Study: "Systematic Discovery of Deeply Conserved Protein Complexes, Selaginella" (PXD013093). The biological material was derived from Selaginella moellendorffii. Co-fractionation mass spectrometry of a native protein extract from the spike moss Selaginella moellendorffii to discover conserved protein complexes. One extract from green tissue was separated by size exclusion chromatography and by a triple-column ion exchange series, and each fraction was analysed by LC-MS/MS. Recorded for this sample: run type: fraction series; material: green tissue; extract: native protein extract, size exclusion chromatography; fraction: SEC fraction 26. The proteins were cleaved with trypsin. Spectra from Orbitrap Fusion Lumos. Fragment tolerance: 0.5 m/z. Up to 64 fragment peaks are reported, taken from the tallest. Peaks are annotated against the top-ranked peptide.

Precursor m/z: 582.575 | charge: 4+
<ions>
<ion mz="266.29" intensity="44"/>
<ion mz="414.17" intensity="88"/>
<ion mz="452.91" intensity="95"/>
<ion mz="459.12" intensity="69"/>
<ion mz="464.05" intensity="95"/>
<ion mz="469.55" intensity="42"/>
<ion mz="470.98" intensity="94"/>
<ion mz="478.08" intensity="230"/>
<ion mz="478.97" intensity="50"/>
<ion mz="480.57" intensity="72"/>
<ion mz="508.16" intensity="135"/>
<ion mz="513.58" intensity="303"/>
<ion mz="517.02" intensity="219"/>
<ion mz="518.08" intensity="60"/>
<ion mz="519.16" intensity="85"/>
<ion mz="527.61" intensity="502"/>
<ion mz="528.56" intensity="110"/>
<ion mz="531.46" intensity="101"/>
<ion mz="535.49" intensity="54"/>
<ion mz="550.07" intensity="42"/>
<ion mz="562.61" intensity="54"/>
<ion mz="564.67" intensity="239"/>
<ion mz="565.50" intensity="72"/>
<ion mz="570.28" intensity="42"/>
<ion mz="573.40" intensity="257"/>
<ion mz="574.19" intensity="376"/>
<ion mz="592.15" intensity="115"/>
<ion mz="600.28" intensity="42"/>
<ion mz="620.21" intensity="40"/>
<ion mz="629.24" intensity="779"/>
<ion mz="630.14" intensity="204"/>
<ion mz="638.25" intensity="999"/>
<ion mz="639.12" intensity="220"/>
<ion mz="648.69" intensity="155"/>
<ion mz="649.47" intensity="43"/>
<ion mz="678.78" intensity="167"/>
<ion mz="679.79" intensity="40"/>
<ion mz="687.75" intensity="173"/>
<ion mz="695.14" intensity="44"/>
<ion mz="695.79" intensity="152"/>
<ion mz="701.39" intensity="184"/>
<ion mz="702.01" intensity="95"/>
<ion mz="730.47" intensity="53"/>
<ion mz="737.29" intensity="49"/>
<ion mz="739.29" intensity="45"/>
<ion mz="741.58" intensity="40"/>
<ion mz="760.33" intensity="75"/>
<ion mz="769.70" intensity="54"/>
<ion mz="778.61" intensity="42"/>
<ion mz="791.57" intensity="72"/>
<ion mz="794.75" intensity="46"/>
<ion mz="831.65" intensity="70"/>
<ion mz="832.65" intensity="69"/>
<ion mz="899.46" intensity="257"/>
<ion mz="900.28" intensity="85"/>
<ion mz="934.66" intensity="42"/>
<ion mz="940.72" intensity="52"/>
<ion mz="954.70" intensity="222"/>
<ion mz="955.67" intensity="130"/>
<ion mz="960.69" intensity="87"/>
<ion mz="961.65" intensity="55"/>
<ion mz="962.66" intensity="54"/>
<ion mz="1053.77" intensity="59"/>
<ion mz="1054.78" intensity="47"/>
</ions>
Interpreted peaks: 531.46 y(5); 266.29 y(5)²⁺; 741.58 y(7) +PL; 517.02 y(9)²⁺ +YK; 573.40 y(10)²⁺ +I; 638.25 y(11)²⁺ +E; 687.75 y(12)²⁺ +V; 701.39 y(18)³⁺; 791.57 b(7); 954.70 b(8) +Y; 478.08 b(8)²⁺; 1053.77 b(9) +V; 527.61 b(9)²⁺; 592.15 b(10)²⁺ +E; 648.69 b(11)²⁺ +I; 899.46 b(15)²⁺; 955.67 b(8) iso1; 1054.78 b(9) iso1
Assignment: LLLHGEQYVEIYKPLPTSAR, probability 99%
Calculated mass: 2326.2685 Da; Explained intensity: 44%; Bond coverage: 8 of 19; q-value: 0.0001